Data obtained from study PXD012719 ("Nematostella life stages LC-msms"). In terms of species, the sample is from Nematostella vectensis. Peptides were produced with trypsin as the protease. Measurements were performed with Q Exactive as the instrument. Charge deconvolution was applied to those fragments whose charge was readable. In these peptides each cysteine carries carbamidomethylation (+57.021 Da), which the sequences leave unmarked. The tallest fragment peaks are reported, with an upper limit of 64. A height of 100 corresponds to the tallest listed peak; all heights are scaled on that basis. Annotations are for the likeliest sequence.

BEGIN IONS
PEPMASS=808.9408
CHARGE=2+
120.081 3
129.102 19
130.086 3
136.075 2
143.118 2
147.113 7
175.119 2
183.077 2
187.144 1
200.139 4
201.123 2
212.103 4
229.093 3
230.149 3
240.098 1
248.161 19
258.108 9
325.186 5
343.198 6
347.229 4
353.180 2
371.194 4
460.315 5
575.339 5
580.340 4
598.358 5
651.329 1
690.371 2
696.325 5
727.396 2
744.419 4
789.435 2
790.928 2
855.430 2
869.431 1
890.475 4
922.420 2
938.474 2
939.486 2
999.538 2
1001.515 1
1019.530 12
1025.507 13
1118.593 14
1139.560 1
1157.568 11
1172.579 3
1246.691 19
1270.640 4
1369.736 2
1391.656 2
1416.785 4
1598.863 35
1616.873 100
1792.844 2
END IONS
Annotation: y1 at 147.113 | y2 at 248.161 | y3 at 347.229 | y4 at 460.315 | y5 at 575.339 | y6 at 690.371 | y7 at 789.435 | y8 at 890.475 | y9 at 1019.530 | y10 at 1118.593 | y11 at 1246.691 | y13 at 1416.785 | y14^2 at 744.419 | b3 at 258.108 | b4 at 371.194 | b6 at 598.358 | b7 at 727.396 | b11 at 1157.568 | b12 at 1270.640 | b13 at 1369.736 | y1-H2O at 129.102 | y1-NH3 at 130.086 | y2-H2O at 230.149 | y9-H2O at 1001.515 | b2-H2O at 183.077 | b3-H2O at 240.098 | b4-H2O at 353.180 | b6-H2O at 580.340 | b10-NH3 at 1025.507 | b11-H2O at 1139.560 | a4 at 343.198 | precursor at 1616.873 | internal-TV at 201.123
Best hit: EAGIKVETVDDLVTK
Confidence in the match: firm, 99%
Elemental formula: C70H121N17O26; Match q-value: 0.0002; Organism: Nematostella vectensis